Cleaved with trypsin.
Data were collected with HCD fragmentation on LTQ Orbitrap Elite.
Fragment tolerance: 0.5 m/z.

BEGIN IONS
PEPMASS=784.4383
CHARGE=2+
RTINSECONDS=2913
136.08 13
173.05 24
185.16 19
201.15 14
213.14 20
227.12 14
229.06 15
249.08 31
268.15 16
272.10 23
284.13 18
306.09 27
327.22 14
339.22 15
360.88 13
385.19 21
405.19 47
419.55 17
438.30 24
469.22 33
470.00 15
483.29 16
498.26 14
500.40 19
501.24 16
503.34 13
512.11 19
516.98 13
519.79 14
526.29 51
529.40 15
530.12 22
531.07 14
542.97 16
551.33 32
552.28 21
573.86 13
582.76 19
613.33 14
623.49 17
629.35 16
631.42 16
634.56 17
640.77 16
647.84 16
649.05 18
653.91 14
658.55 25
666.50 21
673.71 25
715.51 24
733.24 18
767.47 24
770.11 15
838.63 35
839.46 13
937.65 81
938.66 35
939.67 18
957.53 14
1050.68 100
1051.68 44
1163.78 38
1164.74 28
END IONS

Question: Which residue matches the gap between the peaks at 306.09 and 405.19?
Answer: The residue mass of valine (V) is 99.07, which matches the gap of 99.10.

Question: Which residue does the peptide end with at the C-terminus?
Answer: D = aspartate.

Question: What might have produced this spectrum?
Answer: SKGINPGLAVIIVGDD (99%)

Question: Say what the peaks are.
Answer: b11 1050.68, b10 937.65, y4 405.19, b11 isotope 1051.68, b12 1163.78, b10 isotope 938.66, b9 838.63, b10++ 469.22, y2 249.08, b12 isotope 1164.74, y3 306.09, b8 767.47, b5 500.40, y6 631.42, b5-NH3 483.29, y6-H2O 613.33, b9 isotope 839.46

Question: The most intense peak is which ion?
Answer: m/z 1050.68 is due to b11, that is, the first 11 residues (SKGINPGLAVI), charge 1+.

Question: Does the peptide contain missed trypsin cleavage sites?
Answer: Total missed: 1 (after K2).

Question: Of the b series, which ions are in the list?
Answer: b5, b8, b9, b10, b11 and b12.

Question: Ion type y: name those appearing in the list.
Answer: y2, y3, y4 and y6.